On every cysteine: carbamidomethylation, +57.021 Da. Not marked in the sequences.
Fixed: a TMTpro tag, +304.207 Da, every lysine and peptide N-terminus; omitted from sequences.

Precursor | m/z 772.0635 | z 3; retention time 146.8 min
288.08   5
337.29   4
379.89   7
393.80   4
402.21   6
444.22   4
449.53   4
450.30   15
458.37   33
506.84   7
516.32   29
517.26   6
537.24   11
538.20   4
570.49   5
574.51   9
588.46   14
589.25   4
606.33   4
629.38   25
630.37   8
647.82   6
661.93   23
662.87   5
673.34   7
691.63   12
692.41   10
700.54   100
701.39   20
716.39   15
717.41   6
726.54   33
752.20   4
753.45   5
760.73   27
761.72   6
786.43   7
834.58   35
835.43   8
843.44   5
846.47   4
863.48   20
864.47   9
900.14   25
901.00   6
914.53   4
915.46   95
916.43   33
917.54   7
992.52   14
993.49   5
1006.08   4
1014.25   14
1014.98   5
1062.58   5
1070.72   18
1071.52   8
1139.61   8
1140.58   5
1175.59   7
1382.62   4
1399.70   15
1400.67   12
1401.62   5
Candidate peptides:
  TH[+15.9949]NLEPYFESFINNLR | 70%
  something unlisted | 30%
Neutral mass: 2313.169 Da
Marked peaks: 700.54: y11 2+, 915.46: b5, 834.58: b11-H2O 2+, 916.43: b5 13C, 458.37: b5 2+, 726.54: b9 2+, 516.32: y4, 629.38: y5, 900.14: b12 2+, 661.93: b8 2+, 863.48: y7, 1070.72: b15 2+, 1399.70: y11, 588.46: b7 2+, 992.52: y8, 1014.25: b14 2+, 1400.67: y11 13C, 864.47: y7 13C, 1139.61: y9, 630.37: y5 13C, 673.34: b3, 506.84: b6 2+, 786.43: b4, 1175.59: b7, 402.21: y3, 517.26: y4 13C, 993.49: y8 13C, 1140.58: y9 13C, 288.08: y2, 570.49: y9 2+, 843.44: b11 2+, 393.80: b4 2+, 337.29: b3 2+, 846.47: y7-NH3

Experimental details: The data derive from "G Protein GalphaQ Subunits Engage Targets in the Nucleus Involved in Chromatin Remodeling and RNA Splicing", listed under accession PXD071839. This sample is of Homo sapiens origin. Experimental condition: strain: HEK293A; material: cells; extract: streptavidin pulldown of biotinylated proteins; multiplexed conditions: Galphaq(Q209L)-TurboID, Galphaq(wild type)-TurboID, TurboID-CaaX control. The protease here was trypsin. Peptides were fragmented with CID and the spectra were recorded on Orbitrap Fusion. The fragment scans are low resolution (about ±0.5 m/z).